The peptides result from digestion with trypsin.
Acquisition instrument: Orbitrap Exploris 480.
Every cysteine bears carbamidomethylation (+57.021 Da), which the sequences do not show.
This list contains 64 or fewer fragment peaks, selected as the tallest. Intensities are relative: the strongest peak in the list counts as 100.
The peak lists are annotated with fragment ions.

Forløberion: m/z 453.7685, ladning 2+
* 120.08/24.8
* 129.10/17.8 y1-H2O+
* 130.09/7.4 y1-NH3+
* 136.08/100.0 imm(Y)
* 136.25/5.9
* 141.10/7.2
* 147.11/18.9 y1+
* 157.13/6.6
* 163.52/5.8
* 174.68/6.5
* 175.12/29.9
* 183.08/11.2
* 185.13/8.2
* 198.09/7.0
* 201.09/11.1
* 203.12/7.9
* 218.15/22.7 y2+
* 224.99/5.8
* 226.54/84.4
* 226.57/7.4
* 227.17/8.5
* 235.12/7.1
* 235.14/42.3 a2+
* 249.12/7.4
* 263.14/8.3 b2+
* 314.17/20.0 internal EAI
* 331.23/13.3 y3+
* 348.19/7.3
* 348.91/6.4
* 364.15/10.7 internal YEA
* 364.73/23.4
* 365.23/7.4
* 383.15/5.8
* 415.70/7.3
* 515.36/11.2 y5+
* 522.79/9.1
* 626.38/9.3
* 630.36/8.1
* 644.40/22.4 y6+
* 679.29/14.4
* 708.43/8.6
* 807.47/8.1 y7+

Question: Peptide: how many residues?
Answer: Length: 8 residues.

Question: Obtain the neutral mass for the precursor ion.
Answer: In daltons, 905.522, from (m/z − 1.00728) × 2.

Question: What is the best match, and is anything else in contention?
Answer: {"VYEAIIAK": 0.99}

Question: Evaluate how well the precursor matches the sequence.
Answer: From the calculated m/z, 453.7684, an error of +0.3 ppm follows.

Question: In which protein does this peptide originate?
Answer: Sulfate adenylyltransferase (MET3, S8FH60, Fomitopsis schrenkii), residues 244 to 251.